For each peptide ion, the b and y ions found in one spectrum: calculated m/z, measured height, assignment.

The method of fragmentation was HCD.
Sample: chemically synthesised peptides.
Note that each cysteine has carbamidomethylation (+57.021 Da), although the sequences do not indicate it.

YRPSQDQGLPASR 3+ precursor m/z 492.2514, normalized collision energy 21
430.241[1.000] y4+;
523.257[0.376] b9++;
215.624[0.247] y4++;
600.346[0.242] y6+;
466.715[0.222] b8++;
932.422[0.192] b8+;
438.204[0.140] b7++;
320.172[0.082] b2+;
1045.506[0.064] b9+;
374.175[0.062] b6++;
578.291[0.060] y11++;
747.342[0.056] b6+;
632.315[0.051] b5+;
543.325[0.036] y5+;
486.249[0.034] y9++;
728.405[0.028] y7+;
875.401[0.021] b7+;
272.166[0.020] y5++;
333.188[0.019] y3+;
364.706[0.015] y7++;
316.661[0.015] b5++;
843.432[0.012] y8+;
422.220[0.012] y8++;
504.257[0.011] b4+;
262.151[0.007] y2+;
175.119[0.006] y1+;
571.783[0.005] b10++;
529.765[0.003] y10++;
417.224[0.003] b3+

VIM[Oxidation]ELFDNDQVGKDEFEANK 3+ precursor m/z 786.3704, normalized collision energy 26
878.395[1.000] y15++;
1072.976[0.965] y18++;
999.458[0.639] y17++;
934.937[0.526] y16++;
213.160[0.357] b2+;
804.860[0.294] y14++;
489.238[0.274] b4+;
360.195[0.265] b3+;
747.347[0.189] y13++;
602.322[0.134] b5+;
1037.490[0.129] y9+;
852.373[0.081] y7+;
461.235[0.078] y4+;
749.390[0.077] b6+;
261.156[0.067] y2+;
332.193[0.066] y3+;
519.249[0.056] y9++;
737.346[0.052] y6+;
632.812[0.049] y11++;
147.113[0.044] y1+;
690.326[0.043] y12++;
608.304[0.042] y5+;
568.783[0.040] y10++;
1136.558[0.038] y10+;
1264.617[0.024] y11+;
1129.518[0.022] y19++;
980.468[0.011] y8+;
1493.687[0.009] y13+

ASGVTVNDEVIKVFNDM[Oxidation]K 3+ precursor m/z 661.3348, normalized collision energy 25
834.419[1.000] y14++;
912.464[0.315] y16++;
783.895[0.236] y13++;
734.361[0.229] y12++;
883.953[0.081] y15++;
315.166[0.079] b4+;
159.076[0.073] b2+;
955.980[0.050] y17++;
216.098[0.048] b3+;
294.148[0.044] y2+;
670.286[0.028] y5+;
897.450[0.024] y7+;
769.355[0.022] y6+;
416.214[0.019] b5+;
677.340[0.018] y11++;
1010.534[0.018] y8+;
619.826[0.015] y10++;
918.446[0.015] b17++;
523.218[0.012] y4+;
147.113[0.011] y1+;
555.305[0.006] y9++;
1467.715[0.005] y12+;
1238.645[0.005] y10+;
449.229[0.004] y7++;
515.282[0.004] b6+;
409.175[0.003] y3+;
505.771[0.003] y8++

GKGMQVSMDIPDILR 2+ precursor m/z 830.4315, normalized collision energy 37
726.451[1.000] y6+;
1059.550[0.964] y9+;
401.287[0.591] y3+;
613.367[0.531] y5+;
1158.619[0.458] y10+;
175.119[0.433] y1+;
186.124[0.210] b2+;
1286.677[0.208] y11+;
841.478[0.206] y7+;
972.518[0.192] y8+;
1474.739[0.120] y13+;
374.186[0.101] b4+;
601.313[0.093] b6+;
243.145[0.088] b3+;
288.203[0.079] y2+;
516.314[0.069] y4+;
934.412[0.056] b9+;
1417.718[0.029] y12+;
502.244[0.027] b5+;
1259.576[0.023] b12+

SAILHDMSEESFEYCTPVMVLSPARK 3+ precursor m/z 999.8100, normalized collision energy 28
1097.650[1.000] y10+;
558.336[0.367] y5+;
671.420[0.320] y6+;
1476.631[0.283] b13+;
901.529[0.276] y8+;
471.304[0.260] y4+;
770.488[0.251] y7+;
1113.488[0.249] b10+;
272.160[0.231] b3+;
1358.728[0.221] y12+;
1200.520[0.210] b11+;
549.329[0.187] y10++;
738.819[0.154] b13++;
1198.698[0.146] y11+;
1115.530[0.142] y19++;
522.303[0.140] b5+;
1521.792[0.109] y13+;
637.330[0.102] b6+;
600.764[0.097] b11++;
147.113[0.096] y1+;
1347.589[0.092] b12+

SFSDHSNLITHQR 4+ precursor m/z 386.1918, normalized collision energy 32
541.284[1.000] y4+;
440.236[0.372] y3+;
303.178[0.213] y2+;
175.119[0.193] y1+;
220.622[0.139] y3++;
654.368[0.131] y5+;
271.146[0.118] y4++;
369.200[0.083] y9+++;
235.108[0.052] b2+;
436.553[0.049] y11+++;
484.767[0.043] y8++;
968.527[0.042] y8+;
553.297[0.041] y9++;
881.495[0.029] y7+;
407.543[0.024] y10+++;
384.230[0.022] y6++;
327.688[0.021] y5++;
574.226[0.014] b5+;
610.810[0.006] y10++;
485.576[0.006] y12+++;
775.301[0.005] b7+;
888.385[0.004] b8+

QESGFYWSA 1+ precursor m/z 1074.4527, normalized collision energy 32
258.108[1.000] b2+;
549.230[0.768] b5+;
402.162[0.603] b4+;
363.166[0.379] y3+;
345.140[0.285] b3+;
898.373[0.277] b7+;
712.294[0.239] b6+;
985.405[0.204] b8+

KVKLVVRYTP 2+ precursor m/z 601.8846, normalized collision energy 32
975.599[1.000] y8+;
847.504[0.932] y7+;
544.353[0.792] b9++;
488.303[0.755] y8++;
734.420[0.740] y6+;
116.071[0.488] y1+;
228.171[0.401] b2+;
635.351[0.385] y5+;
356.266[0.146] b3+;
217.118[0.133] y2+;
469.350[0.129] b4+;
536.283[0.095] y4+;
537.837[0.090] y9++;
1087.699[0.075] b9+;
568.418[0.051] b5+;
667.487[0.037] b6+;
412.297[0.036] b7++;
986.651[0.035] b8+

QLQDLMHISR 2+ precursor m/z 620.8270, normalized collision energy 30
999.504[1.000] y8+;
871.445[0.770] y7+;
512.294[0.768] y4+;
643.334[0.720] y5+;
756.419[0.472] y6+;
262.151[0.464] y2+;
375.235[0.352] y3+;
175.119[0.279] y1+;
242.150[0.230] b2+;
556.798[0.154] y9++;
500.256[0.135] y8++;
378.713[0.114] y6++;
370.208[0.093] b3+;
1112.588[0.066] y9+;
485.235[0.036] b4+;
436.226[0.035] y7++;
598.320[0.028] b5+

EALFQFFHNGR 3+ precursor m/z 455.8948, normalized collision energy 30
777.379[1.000] y6+;
526.757[0.977] y8++;
483.242[0.879] y4+;
630.311[0.841] y5+;
389.193[0.714] y6++;
346.183[0.617] y3+;
242.125[0.490] y4++;
175.119[0.479] y1+;
453.222[0.375] y7++;
315.659[0.331] y5++;
905.438[0.273] y7+;
583.299[0.244] y9++;
232.140[0.187] y2+;
201.087[0.141] b2+

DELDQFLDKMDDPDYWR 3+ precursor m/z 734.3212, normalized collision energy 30
736.341[1.000] y5+;
245.077[0.620] b2+;
978.943[0.327] y15++;
922.401[0.320] y14++;
1097.436[0.255] y8+;
800.859[0.251] y12++;
966.395[0.247] y7+;
851.368[0.239] y6+;
524.262[0.239] y3+;
175.119[0.208] y1+;
368.674[0.165] y5++;
639.289[0.090] y4+;
861.399[0.070] b7+;
1225.531[0.057] y9+;
727.324[0.057] y11++

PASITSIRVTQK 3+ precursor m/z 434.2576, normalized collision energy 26
566.838[1.000] y10++;
602.356[0.892] y11++;
169.097[0.264] b2+;
466.780[0.155] y8++;
523.322[0.105] y9++;
147.113[0.103] y1+;
932.552[0.096] y8+;
256.129[0.068] b3+;
513.801[0.042] b10++;
831.505[0.037] y7+;
416.256[0.031] y7++;
631.389[0.023] y5+;
413.743[0.023] b8++;
577.830[0.021] b11++;
463.277[0.020] b9++;
275.171[0.019] y2+;
744.473[0.016] y6+;
475.287[0.015] y4+;
470.261[0.015] b5+;
369.213[0.014] b4+;
376.219[0.014] y3+

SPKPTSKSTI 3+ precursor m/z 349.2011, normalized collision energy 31
733.409[1.000] y7+;
157.097[0.741] b3++;
132.102[0.518] y1+;
313.187[0.441] b3+;
535.309[0.374] y5+;
185.092[0.363] b2+;
448.277[0.287] y4+;
367.208[0.256] y7++;
233.150[0.251] y2+;
431.256[0.197] y8++;
636.356[0.170] y6+;
598.320[0.167] b6+;
511.287[0.115] b5+;
407.227[0.076] b8++;
726.414[0.063] b7+;
363.711[0.062] b7++;
410.240[0.055] b4+;
457.751[0.048] b9++;
861.504[0.036] y8+